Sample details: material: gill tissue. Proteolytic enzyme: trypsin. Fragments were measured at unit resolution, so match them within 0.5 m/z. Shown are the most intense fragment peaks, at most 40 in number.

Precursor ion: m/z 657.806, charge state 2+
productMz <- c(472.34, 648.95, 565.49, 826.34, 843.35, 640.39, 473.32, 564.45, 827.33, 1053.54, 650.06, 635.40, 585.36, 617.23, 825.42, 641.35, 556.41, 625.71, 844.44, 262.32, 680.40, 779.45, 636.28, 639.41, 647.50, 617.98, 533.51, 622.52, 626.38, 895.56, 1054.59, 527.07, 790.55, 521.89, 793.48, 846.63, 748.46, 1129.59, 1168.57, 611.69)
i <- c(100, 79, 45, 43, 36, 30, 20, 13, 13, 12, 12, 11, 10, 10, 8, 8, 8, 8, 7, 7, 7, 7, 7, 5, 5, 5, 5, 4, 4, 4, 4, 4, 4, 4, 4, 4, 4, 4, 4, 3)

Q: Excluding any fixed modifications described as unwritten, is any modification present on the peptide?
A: Yes, it bears oxidation on M4 and oxidation on M5.

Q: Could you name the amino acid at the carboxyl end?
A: It is lysine (K).

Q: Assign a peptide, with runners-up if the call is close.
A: ANSM(+15.99)M(+15.99)YLPIDK 99%

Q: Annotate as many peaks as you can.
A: 262.32 is y2, 472.34 is y4, 473.32 is y4+i, 521.89 is y8²⁺, 556.41 is y9-H2O²⁺, 565.49 is y9²⁺, 585.36 is y5, 622.52 is y10²⁺, 648.95 is parent-H2O²⁺, 748.46 is y6, 825.42 is b7-H2O, 826.34 is b7-NH3, 827.33 is b7-NH3+i, 843.35 is b7, 844.44 is b7+i, 895.56 is y7, 1053.54 is b9, 1054.59 is b9+i, 1129.59 is y9, 1168.57 is b10

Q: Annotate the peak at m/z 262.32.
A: The peak at m/z 262.32 is the ion y2, which here means the last 2 residues (DK), charge 1+.

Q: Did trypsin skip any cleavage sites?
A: Zero.